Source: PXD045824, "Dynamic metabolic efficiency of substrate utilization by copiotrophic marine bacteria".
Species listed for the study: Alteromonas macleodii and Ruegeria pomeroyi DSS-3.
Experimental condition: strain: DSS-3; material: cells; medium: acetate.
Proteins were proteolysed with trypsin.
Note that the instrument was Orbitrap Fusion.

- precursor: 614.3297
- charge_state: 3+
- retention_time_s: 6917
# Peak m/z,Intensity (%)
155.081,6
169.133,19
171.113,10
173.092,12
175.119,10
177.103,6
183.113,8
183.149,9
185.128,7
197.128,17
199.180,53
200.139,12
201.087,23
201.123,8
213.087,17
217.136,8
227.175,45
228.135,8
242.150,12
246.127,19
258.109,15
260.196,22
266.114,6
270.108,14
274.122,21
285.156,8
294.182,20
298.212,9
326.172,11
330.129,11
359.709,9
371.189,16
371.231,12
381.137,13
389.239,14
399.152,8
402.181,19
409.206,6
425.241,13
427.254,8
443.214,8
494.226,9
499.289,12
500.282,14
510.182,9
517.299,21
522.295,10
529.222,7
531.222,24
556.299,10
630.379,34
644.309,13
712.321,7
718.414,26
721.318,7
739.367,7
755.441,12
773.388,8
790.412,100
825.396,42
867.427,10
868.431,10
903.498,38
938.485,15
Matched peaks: 260.196 = y2 +IK, 389.239 = y3 +E, 517.299 = y4 +Q, 630.379 = y5 +L, 790.412 = y6 +C(cam), 903.498 = y7 +L, 227.175 = b2 +LL, 298.212 = b3 +A, 427.254 = b4 +E, 556.299 = b5 +E, 825.396 = b8 +GPD, 938.485 = b9 +I, 371.231 = y3-H2O, 499.289 = y4-H2O, 773.388 = y6-NH3, 500.282 = y8-NH3^2, 199.180 = a2, 155.081 = int. GP, 173.092 = int. AE-CO, 185.128 = int. LA, 201.087 = int. AE, 213.087 = int. PD, 242.150 = int. LQ, 246.127 = int. LC(cam)-CO, 258.109 = int. QE, 270.108 = int. GPD, 274.122 = int. LC(cam), 326.172 = int. PDI, 330.129 = int. AEE, 399.152 = int. EGPD, 402.181 = int. C(cam)LQ, 443.214 = int. LAEE, 531.222 = int. C(cam)LQE
Leading candidate: LLAEEGPDILC(cam)LQEIK
Estimated confidence: very strong
Alternatives: none
Mods: carbamidomethylation on C11
Molecular formula: C81H137N19O27S
Calculated mass: 1839.9652 Da
Precursor mass error: +1.1 ppm
Bond coverage: 11 of 15
Protein: Exodeoxyribonuclease III, putative (SPO3425, Q5LMY7)
Organism: Ruegeria pomeroyi
Observed mass: 1839.967 Da
Order not fixed by the main ion series: G6-D8, I15-K16